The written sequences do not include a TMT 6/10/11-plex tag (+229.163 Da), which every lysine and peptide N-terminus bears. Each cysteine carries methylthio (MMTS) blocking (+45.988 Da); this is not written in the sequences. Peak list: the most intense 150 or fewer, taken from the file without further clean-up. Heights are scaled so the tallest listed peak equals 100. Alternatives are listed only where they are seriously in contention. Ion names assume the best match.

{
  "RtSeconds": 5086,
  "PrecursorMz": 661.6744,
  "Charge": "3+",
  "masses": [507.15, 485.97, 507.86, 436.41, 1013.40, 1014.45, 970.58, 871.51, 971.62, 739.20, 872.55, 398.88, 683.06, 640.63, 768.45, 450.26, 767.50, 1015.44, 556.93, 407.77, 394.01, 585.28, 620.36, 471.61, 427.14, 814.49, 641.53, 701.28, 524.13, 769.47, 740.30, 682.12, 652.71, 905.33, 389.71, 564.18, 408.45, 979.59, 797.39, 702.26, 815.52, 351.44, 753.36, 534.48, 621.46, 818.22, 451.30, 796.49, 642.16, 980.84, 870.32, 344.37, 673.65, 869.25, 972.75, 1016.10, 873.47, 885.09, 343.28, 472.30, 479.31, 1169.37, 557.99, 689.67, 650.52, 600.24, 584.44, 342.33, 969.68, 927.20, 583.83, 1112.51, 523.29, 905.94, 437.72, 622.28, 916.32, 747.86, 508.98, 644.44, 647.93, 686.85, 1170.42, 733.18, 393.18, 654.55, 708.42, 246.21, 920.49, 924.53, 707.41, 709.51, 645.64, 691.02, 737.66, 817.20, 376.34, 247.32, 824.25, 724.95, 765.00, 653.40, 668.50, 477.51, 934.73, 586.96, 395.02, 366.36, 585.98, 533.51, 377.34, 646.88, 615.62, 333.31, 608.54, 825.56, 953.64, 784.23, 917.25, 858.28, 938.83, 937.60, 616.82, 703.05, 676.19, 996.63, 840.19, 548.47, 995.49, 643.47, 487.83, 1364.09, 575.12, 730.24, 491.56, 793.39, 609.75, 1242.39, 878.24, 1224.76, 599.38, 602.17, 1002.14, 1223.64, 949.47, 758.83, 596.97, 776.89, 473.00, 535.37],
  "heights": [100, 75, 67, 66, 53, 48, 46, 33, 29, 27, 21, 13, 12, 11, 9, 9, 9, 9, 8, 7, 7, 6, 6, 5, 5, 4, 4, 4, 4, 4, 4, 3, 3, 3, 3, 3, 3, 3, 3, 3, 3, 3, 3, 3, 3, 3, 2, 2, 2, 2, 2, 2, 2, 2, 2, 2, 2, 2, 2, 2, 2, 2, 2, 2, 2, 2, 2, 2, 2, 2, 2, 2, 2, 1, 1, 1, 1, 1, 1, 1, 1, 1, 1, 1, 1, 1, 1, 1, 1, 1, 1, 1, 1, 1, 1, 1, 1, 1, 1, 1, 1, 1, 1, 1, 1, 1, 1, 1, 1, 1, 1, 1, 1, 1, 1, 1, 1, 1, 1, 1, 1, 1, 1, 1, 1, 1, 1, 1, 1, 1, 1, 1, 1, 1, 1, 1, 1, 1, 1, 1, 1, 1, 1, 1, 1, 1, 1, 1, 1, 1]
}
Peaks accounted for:
y4+ 450.26
y6+ 620.36
y9+ 1013.40
y10++ 556.93
y11++ 585.28
b5+ 701.28
b6+ 814.49
b7+ 871.51
b7++ 436.41
b8+ 970.58
b8++ 485.97
b9++ 534.48
b12++ 739.20
y9++ or y5+ 507.15
y7+ or b13++ 767.50
y4+ isotope 451.30
y6+ isotope 621.46
b6+ isotope 815.52
b7+ isotope 872.55
b8+ isotope 971.62
Sequences that fit:
#1 AAVETLGVPCFLGGM(ox)AR | 0.99
Calculated mass: 1981.9991 Da; Mass error: +1.2 ppm; Explained intensity: 57%; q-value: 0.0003; Protein: 2-hydroxyacyl-CoA lyase 2 (ILVBL, A1L0T0); Location: 306-322; Order not shown by the fragments: A1-T5, C10-F11, G14-R17

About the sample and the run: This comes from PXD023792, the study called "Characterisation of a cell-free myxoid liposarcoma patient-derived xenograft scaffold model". The sample was obtained from Homo sapiens. The study builds a cell-free 3D model of myxoid liposarcoma by decellularising patient-derived xenograft tumours grown in nude mice. Mass spectrometry characterised the protein composition of the scaffolds (four replicates), which were then repopulated with sarcoma cells with or without FUS::DDIT3 expression and studied by RNA sequencing. Experimental condition: material: decellularised tumour scaffold; clinical group: myxoid liposarcoma. The digestion used trypsin. Precursors were fragmented using CID; instrument: Orbitrap Fusion. Expect fragment mass errors of up to 0.5 m/z.